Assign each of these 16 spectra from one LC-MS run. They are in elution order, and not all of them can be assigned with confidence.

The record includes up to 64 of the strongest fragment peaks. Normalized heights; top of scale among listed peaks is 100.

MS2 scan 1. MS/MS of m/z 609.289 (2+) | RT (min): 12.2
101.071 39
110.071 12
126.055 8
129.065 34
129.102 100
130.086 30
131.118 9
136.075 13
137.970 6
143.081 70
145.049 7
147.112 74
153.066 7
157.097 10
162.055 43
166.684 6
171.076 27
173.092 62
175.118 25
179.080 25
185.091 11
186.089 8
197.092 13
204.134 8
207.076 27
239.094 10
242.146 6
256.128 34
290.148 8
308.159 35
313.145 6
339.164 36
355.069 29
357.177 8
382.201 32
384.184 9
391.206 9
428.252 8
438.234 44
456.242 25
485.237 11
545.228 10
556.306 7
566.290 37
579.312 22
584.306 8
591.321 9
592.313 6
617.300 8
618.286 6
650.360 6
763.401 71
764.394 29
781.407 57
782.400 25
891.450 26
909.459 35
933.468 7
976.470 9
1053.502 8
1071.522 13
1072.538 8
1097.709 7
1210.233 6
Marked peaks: -
Plausible peptides: unknown
Neutral mass: 1216.563 Da

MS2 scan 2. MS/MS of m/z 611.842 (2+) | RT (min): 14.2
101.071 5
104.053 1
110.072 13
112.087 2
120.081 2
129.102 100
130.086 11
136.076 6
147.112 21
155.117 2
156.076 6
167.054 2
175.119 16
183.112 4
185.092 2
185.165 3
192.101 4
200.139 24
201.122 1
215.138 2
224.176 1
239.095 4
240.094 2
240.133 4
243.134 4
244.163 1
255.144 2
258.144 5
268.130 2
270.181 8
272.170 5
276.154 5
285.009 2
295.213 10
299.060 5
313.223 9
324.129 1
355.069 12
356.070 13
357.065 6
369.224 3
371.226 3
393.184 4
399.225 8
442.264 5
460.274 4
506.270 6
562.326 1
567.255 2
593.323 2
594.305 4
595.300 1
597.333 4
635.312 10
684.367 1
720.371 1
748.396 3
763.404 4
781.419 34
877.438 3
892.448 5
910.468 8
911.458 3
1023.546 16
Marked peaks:
147.11  y1
276.15  y2
460.27  y4
597.33  y5
684.37  y6
781.42  y7
910.47  y8
1023.55  y9
200.14  b2
313.22  b3
442.26  b4
763.40  b7
129.10  y1-H2O
130.09  y1-NH3
258.14  y2-H2O
371.23  y3-H2O
892.45  y8-H2O
183.11  b2-NH3
295.21  b3-H2O
393.18  internal-PSHA
506.27  internal-PSHAL
635.31  internal-PSHALE
110.07  immonium H
Plausible peptides:
  AKLEPSHALEK: very strong, 99%
Modifications: none; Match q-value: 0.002; Protein match: Uncharacterized protein (PCOR1329_LOCUS82761, A0ABN9YB07); Neutral mass: 1221.669 Da; Residues whose order the peaks leave open: A1-K2, A8-L9

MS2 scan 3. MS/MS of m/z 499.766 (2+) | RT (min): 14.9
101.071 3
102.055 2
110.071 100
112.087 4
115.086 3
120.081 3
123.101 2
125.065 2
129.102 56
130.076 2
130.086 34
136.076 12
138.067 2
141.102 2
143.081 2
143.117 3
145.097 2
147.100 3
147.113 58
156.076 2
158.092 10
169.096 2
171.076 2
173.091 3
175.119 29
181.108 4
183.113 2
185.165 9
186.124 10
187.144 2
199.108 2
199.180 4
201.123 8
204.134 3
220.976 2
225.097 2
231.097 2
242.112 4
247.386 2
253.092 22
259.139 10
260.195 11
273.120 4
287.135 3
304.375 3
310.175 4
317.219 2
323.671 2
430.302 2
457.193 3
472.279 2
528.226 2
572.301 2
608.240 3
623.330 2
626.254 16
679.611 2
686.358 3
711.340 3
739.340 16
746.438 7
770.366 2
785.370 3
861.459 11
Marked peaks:
147.11  y1
260.20  y2
430.30  y4
746.44  y7
861.46  y8
253.09  b2
626.25  b6
739.34  b7
129.10  y1-H2O
130.09  y1-NH3
608.24  b6-H2O
225.10  a2
711.34  a7
287.14  internal-TQG
101.07  immonium Q
110.07  immonium H
Plausible peptides:
  HDSTQGLIK: strong, 85%
Modifications: none; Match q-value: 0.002; Protein match: Uncharacterized protein (PCOR1329_LOCUS1969, A0ABN9PHF6); Neutral mass: 997.517 Da; Residues whose order the peaks leave open: S3-Q5

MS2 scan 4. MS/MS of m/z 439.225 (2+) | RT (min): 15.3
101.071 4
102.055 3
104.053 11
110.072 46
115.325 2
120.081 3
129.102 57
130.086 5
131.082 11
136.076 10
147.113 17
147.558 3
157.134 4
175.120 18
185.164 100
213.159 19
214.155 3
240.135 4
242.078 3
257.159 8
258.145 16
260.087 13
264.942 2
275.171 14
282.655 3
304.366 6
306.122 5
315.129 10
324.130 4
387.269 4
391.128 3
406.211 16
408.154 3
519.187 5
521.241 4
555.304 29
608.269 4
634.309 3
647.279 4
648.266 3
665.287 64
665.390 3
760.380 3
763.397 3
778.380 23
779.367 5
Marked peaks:
147.11  y1
275.17  y2
406.21  y3
521.24  y4
608.27  y5
665.29  y6
778.38  y7
213.16  b2
129.10  y1-H2O
130.09  y1-NH3
257.16  y2-H2O
258.15  y2-NH3
647.28  y6-H2O
648.27  y6-NH3
185.16  a2
242.08  internal-GSD-H2O
260.09  internal-GSD
391.13  internal-GSDM
101.07  immonium Q
104.05  immonium M
Plausible peptides:
  VLGSDMQK: very strong, 99%
Modifications: none; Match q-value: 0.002; Protein match: Uncharacterized protein (PCOR1329_LOCUS1383, A0ABN9PB17); Neutral mass: 876.435 Da; Residues whose order the peaks leave open: none

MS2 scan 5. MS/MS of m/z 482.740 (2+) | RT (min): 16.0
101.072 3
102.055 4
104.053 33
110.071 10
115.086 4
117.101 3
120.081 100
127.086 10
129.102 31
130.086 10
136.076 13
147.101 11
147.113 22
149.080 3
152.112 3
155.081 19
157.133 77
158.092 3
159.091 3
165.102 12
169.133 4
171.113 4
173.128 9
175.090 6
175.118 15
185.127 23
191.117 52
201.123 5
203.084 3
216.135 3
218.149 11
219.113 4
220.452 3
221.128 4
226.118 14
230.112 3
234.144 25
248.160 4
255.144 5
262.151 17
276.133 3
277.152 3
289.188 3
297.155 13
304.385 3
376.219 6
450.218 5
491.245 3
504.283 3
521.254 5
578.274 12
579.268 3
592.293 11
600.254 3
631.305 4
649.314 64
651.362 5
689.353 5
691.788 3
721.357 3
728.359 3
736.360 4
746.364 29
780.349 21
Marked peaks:
147.11  y1
218.15  y2
289.19  y3
376.22  y4
491.25  y5
578.27  y6
649.31  y7
780.35  y8
185.13  b2
129.10  y1-H2O
130.09  y1-NH3
201.12  y2-NH3
631.31  y7-H2O
157.13  a2
230.11  internal-SAA
104.05  immonium M
Plausible peptides:
  ALMASDSAAK: very strong, 99%
Modifications: none; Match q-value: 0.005; Neutral mass: 963.465 Da; Residues whose order the peaks leave open: A1-L2

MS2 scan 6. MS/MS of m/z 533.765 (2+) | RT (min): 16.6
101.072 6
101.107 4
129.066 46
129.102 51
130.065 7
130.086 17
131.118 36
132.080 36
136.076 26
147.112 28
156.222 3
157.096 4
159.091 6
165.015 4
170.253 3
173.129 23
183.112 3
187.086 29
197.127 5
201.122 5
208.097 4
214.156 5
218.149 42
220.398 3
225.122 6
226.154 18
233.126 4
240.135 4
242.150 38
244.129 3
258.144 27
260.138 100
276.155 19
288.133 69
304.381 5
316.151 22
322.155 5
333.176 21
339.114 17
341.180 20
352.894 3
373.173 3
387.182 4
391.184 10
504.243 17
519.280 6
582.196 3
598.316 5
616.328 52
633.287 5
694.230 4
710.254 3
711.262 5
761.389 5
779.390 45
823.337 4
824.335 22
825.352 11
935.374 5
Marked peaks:
147.11  y1
276.16  y2
391.18  y3
519.28  y4
260.14  y4++
616.33  y5
779.39  y6
288.13  b2
129.10  y1-H2O
130.09  y1-NH3
258.14  y2-H2O
373.17  y3-H2O
598.32  y5-H2O
387.18  b6-H2O++
226.15  internal-PK
244.13  internal-KD
341.18  internal-PKD
504.24  internal-YPKD
101.11  immonium K
136.08  immonium Y
159.09  immonium W
Plausible peptides:
  TWYPKDEK: very strong, 98%
Modifications: none; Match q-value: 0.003; Neutral mass: 1065.515 Da; Residues whose order the peaks leave open: T1-W2

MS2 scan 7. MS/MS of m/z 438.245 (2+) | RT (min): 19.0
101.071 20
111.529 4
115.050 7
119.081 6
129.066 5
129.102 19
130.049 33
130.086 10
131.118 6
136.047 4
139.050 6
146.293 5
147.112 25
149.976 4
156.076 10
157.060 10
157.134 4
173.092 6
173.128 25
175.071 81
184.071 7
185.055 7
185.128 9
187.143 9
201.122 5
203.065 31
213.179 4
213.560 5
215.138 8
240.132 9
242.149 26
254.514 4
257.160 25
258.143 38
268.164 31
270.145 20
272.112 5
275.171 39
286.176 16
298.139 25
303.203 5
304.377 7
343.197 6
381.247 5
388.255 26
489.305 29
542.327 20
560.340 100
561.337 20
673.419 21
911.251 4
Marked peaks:
147.11  y1
275.17  y2
388.26  y3
489.31  y4
560.34  y5
673.42  y6
203.07  b2
129.10  y1-H2O
130.09  y1-NH3
257.16  y2-H2O
258.14  y2-NH3
542.33  y5-H2O
185.06  b2-H2O
298.14  b3-H2O
175.07  a2
157.13  internal-IA-CO
173.09  internal-AT
173.13  internal-SI-CO
185.13  internal-IA
187.14  internal-TL-CO
201.12  internal-SI
215.14  internal-TL
242.15  internal-LQ
268.16  internal-IAT-H2O
286.18  internal-IAT
343.20  internal-TLQ
101.07  immonium Q
Plausible peptides:
  DSIATLQK: very strong, 98%
Modifications: none; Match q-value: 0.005; Neutral mass: 874.475 Da; Residues whose order the peaks leave open: D1-S2

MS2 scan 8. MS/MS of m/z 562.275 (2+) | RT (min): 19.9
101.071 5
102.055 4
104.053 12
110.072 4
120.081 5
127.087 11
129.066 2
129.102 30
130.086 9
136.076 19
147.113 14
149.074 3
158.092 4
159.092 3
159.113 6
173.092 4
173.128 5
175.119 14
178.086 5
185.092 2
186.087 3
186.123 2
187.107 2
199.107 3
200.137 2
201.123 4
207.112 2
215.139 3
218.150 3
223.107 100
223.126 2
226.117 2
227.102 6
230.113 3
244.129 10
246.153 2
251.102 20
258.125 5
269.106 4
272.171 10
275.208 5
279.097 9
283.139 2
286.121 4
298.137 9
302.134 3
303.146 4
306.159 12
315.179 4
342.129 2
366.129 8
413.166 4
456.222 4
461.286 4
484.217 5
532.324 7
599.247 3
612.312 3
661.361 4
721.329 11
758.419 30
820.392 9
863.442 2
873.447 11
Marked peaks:
147.11  y1
275.21  y2
461.29  y3
532.32  y4
661.36  y5
758.42  y6
873.45  y7
251.10  b2
366.13  b3
129.10  y1-H2O
130.09  y1-NH3
223.11  a2
199.11  internal-PE-CO
227.10  internal-PE
258.13  internal-AW
279.10  internal-YD
298.14  internal-PEA
315.18  internal-WK
342.13  internal-DPE
413.17  internal-DPEA
484.22  internal-PEAW
612.31  internal-PEAWK
102.06  immonium E
136.08  immonium Y
159.09  immonium W
Plausible peptides:
  SYDPEAWKK: very strong, 98%
Modifications: none; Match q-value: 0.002; Protein match: ABC transporter domain-containing protein (PCOR1329_LOCUS3579, A0ABN9PKM0); Neutral mass: 1122.535 Da; Residues whose order the peaks leave open: S1-Y2

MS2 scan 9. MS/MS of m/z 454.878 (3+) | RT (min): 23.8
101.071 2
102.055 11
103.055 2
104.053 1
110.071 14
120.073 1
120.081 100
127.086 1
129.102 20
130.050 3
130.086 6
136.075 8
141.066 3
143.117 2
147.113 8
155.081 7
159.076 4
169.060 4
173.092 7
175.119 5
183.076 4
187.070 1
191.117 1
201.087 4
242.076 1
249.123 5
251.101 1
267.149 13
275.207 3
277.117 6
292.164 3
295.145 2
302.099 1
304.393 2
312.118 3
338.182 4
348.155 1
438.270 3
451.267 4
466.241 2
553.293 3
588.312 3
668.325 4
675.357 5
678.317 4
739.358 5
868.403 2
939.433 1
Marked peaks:
147.11  y1
275.21  y2
438.27  y3
553.29  y4
668.33  y5
739.36  y6
868.40  y7
939.43  y8
295.15  b2
129.10  y1-H2O
130.09  y1-NH3
267.15  a2
159.08  internal-AD-CO
173.09  internal-EA-CO
183.08  internal-EA-H2O
187.07  internal-AD
201.09  internal-EA
249.12  internal-FE-CO
277.12  internal-FE
292.16  internal-YK
302.10  internal-ADD
348.16  internal-FEA
102.06  immonium E
120.08  immonium F
136.08  immonium Y
Plausible peptides:
  FFEAEADDYKK: very strong, 99%
Modifications: none; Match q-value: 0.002; Neutral mass: 1361.612 Da; Residues whose order the peaks leave open: none

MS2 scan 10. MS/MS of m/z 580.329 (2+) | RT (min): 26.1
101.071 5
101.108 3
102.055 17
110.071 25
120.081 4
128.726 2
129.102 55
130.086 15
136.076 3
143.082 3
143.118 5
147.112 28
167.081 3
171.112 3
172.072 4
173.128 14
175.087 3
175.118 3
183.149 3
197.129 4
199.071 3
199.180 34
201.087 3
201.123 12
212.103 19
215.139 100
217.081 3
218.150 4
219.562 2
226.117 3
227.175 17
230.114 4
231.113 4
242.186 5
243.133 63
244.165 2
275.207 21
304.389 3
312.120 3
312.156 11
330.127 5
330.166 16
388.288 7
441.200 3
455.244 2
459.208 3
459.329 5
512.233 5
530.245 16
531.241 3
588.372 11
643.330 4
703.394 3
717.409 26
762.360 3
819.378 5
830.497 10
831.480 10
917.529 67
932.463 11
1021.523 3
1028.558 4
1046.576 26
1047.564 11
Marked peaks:
147.11  y1
275.21  y2
388.29  y3
459.33  y4
588.37  y5
717.41  y6
830.50  y7
917.53  y8
1046.58  y9
243.13  b2
330.17  b3
129.10  y1-H2O
130.09  y1-NH3
1028.56  y9-H2O
312.16  b3-H2O
215.14  a2
173.13  internal-SI-CO
199.07  internal-ES-H2O
201.09  internal-EA
201.12  internal-SI
217.08  internal-ES
242.19  internal-IK
312.12  internal-EEA-H2O
330.13  internal-EEA
459.21  internal-ESIE
101.11  immonium K
102.06  immonium E
Plausible peptides:
  IESIEEAIKK: very strong, 99%
Modifications: none; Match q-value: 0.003; Protein match: Dynein regulatory complex protein 10 (PCOR1329_LOCUS56066, A0ABN9VAS9); Neutral mass: 1158.643 Da; Residues whose order the peaks leave open: none

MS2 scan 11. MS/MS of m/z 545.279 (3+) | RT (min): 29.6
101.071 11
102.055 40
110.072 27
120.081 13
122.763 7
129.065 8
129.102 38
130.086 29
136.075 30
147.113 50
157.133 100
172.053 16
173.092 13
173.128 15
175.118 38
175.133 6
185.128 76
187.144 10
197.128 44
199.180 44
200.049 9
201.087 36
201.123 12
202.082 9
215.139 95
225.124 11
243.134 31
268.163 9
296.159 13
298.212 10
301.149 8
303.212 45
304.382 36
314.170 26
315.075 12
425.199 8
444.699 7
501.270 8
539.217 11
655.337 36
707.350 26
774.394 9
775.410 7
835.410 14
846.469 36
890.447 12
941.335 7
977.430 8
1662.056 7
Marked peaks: -
Plausible peptides: no confident match
Neutral mass: 1632.815 Da

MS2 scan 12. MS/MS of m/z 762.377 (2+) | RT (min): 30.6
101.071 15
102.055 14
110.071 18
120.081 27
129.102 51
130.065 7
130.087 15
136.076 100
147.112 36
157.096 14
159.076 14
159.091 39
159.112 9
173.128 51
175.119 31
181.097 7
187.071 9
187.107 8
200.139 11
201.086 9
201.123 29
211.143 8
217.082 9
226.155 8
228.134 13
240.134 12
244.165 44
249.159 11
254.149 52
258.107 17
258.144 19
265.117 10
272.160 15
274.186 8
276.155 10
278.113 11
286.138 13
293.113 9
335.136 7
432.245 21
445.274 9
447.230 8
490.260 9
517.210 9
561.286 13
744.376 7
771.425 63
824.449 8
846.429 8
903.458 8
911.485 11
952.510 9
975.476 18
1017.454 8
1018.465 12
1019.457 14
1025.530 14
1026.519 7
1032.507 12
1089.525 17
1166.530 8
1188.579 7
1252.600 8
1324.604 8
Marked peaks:
147.11  y1
276.16  y2
432.25  y4
561.29  y5
771.43  y7
975.48  y9
1089.53  y10
159.08  b2
272.16  b3
129.10  y1-H2O
130.09  y1-NH3
258.14  y2-H2O
911.49  y9-CH4SO
1025.53  y10-CH4SO
254.15  b3-H2O
244.17  a3
157.10  internal-GV
173.13  internal-SL-CO
187.07  internal-EG
201.12  internal-SL
211.14  internal-PL
278.11  internal-YN
286.14  internal-EGV
335.14  internal-YNG
102.06  immonium E
136.08  immonium Y
Plausible peptides:
  ASLYNGM(ox)PLEGVEK: strong, 95%
Modifications: oxidation on M7; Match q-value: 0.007; Neutral mass: 1522.739 Da; Residues whose order the peaks leave open: A1-S2, G6-M7, P8-L9, G11-V12

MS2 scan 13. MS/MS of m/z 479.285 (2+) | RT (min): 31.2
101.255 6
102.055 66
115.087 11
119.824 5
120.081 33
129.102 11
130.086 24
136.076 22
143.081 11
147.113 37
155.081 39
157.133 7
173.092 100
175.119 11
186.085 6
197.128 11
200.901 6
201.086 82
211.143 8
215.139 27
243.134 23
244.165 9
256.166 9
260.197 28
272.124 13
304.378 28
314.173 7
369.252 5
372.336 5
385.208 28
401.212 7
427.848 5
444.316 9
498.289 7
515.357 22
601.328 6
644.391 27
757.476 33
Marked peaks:
147.11  y1
260.20  y2
444.32  y4
515.36  y5
644.39  y6
757.48  y7
201.09  b2
314.17  b3
129.10  y1-H2O
130.09  y1-NH3
173.09  a2
115.09  internal-AA-CO
143.08  internal-AA
215.14  internal-EL-CO
243.13  internal-EL
256.17  internal-AAL
272.12  internal-EAA
385.21  internal-LEAA
102.06  immonium E
Plausible peptides:
  AELEAALIK: strong, 95%
Modifications: none; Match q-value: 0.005; Neutral mass: 956.555 Da; Residues whose order the peaks leave open: A1-E2, A6-L7

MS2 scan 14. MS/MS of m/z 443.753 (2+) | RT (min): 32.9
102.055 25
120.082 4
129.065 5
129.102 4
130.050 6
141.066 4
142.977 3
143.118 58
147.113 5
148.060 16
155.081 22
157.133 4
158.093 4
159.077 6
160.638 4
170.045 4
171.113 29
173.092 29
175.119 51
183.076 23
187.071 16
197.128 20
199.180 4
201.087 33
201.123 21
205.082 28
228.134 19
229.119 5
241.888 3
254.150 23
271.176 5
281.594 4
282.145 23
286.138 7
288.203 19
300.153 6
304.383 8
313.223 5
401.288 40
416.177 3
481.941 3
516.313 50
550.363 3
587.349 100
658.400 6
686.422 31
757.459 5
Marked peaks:
175.12  y1
288.20  y2
401.29  y3
516.31  y4
587.35  y5
686.42  y6
757.46  y7
201.09  b2
300.15  b3
158.09  y1-NH3
271.18  y2-NH3
183.08  b2-H2O
282.15  b3-H2O
102.06  a1
173.09  a2
143.12  internal-AV-CO
159.08  internal-AD-CO
171.11  internal-AV
187.07  internal-AD
201.12  internal-DL-CO
229.12  internal-DL
286.14  internal-VAD
Plausible peptides:
  EAVADLIR: very strong, 99%
Modifications: none; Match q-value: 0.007; Neutral mass: 885.491 Da; Residues whose order the peaks leave open: none

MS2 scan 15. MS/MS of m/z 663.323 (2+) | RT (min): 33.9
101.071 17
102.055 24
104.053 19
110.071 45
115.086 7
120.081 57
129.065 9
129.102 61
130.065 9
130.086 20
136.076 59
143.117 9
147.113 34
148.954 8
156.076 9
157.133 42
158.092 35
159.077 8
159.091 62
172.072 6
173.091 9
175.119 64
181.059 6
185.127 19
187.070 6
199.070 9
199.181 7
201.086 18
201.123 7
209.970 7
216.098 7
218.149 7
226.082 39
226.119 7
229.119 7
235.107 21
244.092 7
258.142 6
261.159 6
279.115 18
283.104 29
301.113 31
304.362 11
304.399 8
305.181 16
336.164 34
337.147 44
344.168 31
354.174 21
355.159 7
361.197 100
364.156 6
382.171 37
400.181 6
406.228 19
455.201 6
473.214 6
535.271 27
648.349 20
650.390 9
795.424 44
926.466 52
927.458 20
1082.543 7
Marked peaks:
147.11  y1
218.15  y2
305.18  y3
406.23  y4
535.27  y5
648.35  y6
795.42  y7
926.47  y8
1082.54  y10
244.09  b2
301.11  b3
400.18  b4
129.10  y1-H2O
130.09  y1-NH3
201.12  y2-NH3
226.08  b2-H2O
283.10  b3-H2O
382.17  b4-H2O
102.06  a1
216.10  a2
104.05  immonium M
120.08  immonium F
Plausible peptides:
  ENGVMFIETSAK: very strong, 99%
Modifications: none; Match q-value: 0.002; Protein match: Uncharacterized protein (PCOR1329_LOCUS39044, A0ABN9TH65); Neutral mass: 1324.631 Da; Residues whose order the peaks leave open: E1-N2

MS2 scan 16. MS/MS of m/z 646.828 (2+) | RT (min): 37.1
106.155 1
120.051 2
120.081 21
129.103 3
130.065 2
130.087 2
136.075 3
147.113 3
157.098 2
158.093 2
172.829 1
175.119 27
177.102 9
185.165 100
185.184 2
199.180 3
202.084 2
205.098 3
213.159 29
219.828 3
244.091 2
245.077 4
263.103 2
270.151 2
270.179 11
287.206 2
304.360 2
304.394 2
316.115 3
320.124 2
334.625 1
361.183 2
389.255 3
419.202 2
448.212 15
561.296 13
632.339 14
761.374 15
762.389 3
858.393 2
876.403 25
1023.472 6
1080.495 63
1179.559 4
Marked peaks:
175.12  y1
361.18  y3
448.21  y4
561.30  y5
632.34  y6
761.37  y7
876.40  y8
1023.47  y9
1080.50  y10
1179.56  y11
213.16  b2
270.18  b3
158.09  y1-NH3
858.39  y8-H2O
185.17  a2
129.10  internal-VG-CO
157.10  internal-VG
177.10  internal-GF-CO
205.10  internal-GF
245.08  internal-DE
263.10  internal-FD
316.12  internal-DEA
320.12  internal-GFD
120.08  immonium F
Plausible peptides:
  LVGFDEALSADR: very strong, 99%
Modifications: none; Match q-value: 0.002; Protein match: Uncharacterized protein (PCOR1329_LOCUS42575, A0ABN9TWE0); Neutral mass: 1291.641 Da; Residues whose order the peaks leave open: A10-D11

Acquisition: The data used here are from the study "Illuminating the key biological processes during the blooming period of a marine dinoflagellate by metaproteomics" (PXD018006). The sample is from Prorocentrum donghaiense. Sample details: material: cells (field phytoplankton); setting: coastal sea, dinoflagellate bloom area; extract: tryptic peptides, high-pH reversed-phase fraction. Protease used: trypsin. The fragmentation method was HCD, and the measurements were made on Q Exactive HF.